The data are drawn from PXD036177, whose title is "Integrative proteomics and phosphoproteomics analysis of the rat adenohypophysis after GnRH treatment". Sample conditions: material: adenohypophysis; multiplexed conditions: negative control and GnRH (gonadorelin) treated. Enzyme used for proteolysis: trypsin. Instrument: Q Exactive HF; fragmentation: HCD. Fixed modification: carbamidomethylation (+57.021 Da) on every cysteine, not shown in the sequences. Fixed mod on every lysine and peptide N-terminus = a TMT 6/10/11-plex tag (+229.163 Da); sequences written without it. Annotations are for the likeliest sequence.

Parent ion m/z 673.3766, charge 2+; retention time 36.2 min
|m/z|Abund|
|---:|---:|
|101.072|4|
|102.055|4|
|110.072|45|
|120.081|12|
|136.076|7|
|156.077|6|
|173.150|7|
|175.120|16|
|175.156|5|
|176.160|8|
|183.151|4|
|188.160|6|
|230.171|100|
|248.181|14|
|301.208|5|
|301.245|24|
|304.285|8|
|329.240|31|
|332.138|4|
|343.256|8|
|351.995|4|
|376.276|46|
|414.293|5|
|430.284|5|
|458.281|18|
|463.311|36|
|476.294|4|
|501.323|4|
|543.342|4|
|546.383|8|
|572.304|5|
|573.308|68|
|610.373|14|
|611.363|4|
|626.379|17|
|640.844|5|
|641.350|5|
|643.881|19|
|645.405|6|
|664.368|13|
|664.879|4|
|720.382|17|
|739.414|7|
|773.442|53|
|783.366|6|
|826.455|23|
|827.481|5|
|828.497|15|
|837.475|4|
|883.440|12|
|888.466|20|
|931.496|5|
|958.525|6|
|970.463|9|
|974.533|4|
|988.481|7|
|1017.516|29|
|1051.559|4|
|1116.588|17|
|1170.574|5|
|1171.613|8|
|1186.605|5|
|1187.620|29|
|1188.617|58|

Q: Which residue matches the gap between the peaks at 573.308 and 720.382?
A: Spacing 147.074 -> phenylalanine (F), residue mass 147.068.

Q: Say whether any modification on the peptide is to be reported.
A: Negative.

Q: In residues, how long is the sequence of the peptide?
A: Residue count: 7.

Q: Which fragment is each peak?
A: y1 (376.28), y2 (463.31), y3 (626.38), y4 (773.44), y5 (888.47), y6 (1017.52), b1 (329.24), b2 (458.28), b3 (573.31), b4 (720.38), b5 (883.44), b6 (970.46), a1 (301.25), a2 (430.28), parent-H2O++ (664.37), Imm-E (102.06), Imm-F (120.08), Imm-Y (136.08), tag ion (230.17)

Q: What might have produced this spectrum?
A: VEDFYSK (0.99)

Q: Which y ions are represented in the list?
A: y1, y2, y3, y4, y5 and y6.

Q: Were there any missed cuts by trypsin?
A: Missed cleavages: none.